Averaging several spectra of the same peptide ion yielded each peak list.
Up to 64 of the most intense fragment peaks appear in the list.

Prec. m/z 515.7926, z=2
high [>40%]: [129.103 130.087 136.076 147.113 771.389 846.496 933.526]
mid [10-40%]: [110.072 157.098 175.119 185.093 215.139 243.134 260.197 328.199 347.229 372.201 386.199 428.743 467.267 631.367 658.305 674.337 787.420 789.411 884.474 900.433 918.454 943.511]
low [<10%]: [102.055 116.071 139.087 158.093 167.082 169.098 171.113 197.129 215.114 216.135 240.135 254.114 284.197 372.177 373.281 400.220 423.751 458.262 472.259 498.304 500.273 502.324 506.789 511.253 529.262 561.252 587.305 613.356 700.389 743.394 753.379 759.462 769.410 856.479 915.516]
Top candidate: PSSKEELIK (prob. 0.99)
PTMs: none
Molecular formula: C45H79N11O16
Bonds covered: 8 of 8
Residues the ladder does not order: none
Matched peaks:
102.055	Imm-E
129.103	y1-H2O
130.087	y1-NH3
147.113	y1
157.098	a2
167.082	b2-H2O
185.093	b2
215.139	int(EL-CO)
216.135	int(SK)
243.134	int(EL)
254.114	b3-H2O
260.197	y2
372.177	int(EEL)
373.281	y3
386.199	b7++
400.220	b4
423.751	y7++
458.262	y8-H2O++
467.267	y8++
500.273	int(KEEL)
502.324	y4
506.789	precursor-H2O++
511.253	b5-H2O
529.262	b5
613.356	y5-H2O
631.367	y5
658.305	b6
743.394	a7
753.379	b7-H2O
759.462	y6
771.389	b7
846.496	y7
856.479	a8
884.474	b8
915.516	y8-H2O
933.526	y8

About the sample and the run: Material from Escherichia coli was analysed. Fragmented by HCD.